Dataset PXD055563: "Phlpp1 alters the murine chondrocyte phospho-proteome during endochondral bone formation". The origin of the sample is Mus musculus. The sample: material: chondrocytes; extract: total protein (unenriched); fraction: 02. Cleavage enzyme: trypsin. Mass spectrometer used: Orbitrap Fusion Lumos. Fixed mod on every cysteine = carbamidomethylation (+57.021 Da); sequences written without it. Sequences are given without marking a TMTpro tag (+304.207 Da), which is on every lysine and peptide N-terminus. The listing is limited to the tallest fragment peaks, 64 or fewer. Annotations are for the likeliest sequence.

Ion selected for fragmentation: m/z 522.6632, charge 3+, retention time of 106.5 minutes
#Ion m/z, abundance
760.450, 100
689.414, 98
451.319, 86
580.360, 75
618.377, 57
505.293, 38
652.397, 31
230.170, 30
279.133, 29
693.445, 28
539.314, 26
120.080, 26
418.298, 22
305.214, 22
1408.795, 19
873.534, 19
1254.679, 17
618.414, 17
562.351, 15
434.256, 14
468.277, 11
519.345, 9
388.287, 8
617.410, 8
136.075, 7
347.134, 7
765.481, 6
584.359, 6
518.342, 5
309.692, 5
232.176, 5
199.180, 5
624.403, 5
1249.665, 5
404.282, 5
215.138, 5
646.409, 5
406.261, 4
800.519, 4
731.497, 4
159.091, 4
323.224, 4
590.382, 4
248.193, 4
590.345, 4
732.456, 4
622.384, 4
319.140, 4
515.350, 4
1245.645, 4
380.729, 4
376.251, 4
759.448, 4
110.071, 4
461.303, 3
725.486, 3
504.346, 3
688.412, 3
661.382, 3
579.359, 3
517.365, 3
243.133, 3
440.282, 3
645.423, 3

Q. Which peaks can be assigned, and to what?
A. y1 +K 451.319 | y2 +E 580.360 | y3 +L 693.445 | b1 +E 434.256 | b2 +A 505.293 | b3 +I 618.377 | b4 +A 689.414 | b5 +A 760.450 | b6 +L 873.534 | y2-H2O 562.351 | a1 406.261 | a3 590.382 | a5 732.456 | internal LE-CO 215.138 | internal LE 243.133 | intact tag 305.214

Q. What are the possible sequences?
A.
  EAIAALLEK [99%]

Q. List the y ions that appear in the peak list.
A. y1, y2 and y3.

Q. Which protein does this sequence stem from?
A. Unconventional myosin-IXb (Myo9b, Q9QY06), residues 915 to 923.